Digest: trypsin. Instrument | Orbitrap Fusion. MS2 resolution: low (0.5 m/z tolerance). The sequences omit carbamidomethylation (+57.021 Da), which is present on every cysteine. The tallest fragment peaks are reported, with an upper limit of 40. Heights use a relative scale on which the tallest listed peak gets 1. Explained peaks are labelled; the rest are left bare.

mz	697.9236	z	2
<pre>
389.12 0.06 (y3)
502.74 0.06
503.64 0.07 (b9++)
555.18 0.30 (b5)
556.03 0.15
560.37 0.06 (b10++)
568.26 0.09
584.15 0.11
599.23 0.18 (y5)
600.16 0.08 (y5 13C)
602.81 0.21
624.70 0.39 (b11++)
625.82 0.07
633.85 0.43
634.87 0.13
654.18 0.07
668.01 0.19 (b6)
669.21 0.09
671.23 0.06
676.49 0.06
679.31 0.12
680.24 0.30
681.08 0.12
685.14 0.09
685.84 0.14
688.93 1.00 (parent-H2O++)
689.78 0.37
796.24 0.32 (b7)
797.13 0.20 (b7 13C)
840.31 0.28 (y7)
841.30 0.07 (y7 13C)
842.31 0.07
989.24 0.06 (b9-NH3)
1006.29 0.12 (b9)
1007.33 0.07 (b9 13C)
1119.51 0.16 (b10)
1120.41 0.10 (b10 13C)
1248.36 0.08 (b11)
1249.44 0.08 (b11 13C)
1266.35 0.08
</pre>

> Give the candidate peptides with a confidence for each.
RPVSDLKPLIEK
Assignment confidence: almost certain